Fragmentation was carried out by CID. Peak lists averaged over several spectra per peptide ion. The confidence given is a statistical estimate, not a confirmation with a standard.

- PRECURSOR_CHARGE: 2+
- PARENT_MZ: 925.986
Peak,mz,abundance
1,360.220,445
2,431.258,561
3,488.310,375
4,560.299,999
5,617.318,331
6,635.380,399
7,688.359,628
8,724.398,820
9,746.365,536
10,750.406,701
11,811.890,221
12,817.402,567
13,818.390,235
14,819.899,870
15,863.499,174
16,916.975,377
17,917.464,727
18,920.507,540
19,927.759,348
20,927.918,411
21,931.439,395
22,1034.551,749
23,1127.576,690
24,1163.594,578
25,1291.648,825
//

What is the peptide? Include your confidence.
1. LVFAEGAENGLDFTIVR | 0.99

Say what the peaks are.
| m/z | ion |
|---|---|
| 560.299 | b_5 |
| 819.899 | y_15 2+ |
| 1291.648 | y_12 |
| 1034.551 | y_9 |
| 917.464 | precursor-NH3 2+ |
| 750.406 | y_6 |
| 688.359 | b_7 |
| 1163.594 | y_10 |
| 817.402 | b_8 |
| 431.258 | b_4 |
| 920.507 | y_8 |
| 746.365 | y_14 2+ |
| 360.220 | b_3 |
| 635.380 | y_5 |
| 931.439 | b_9 |
| 916.975 | precursor-H2O 2+ |
| 488.310 | y_4 |
| 617.318 | b_6 |
| 863.499 | y_7 |

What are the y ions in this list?
y4, y5, y6, y7, y8, y9, y10, y12, y14 and y15.

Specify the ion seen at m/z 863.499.
What appears at m/z 863.499 is y_7, namely the last 7 residues (LDFTIVR), charge 1+.

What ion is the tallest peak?
m/z 560.299 corresponds to b_5, i.e. the first 5 residues (LVFAE), charge 1+.

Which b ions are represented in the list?
b3, b4, b5, b6, b7, b8 and b9.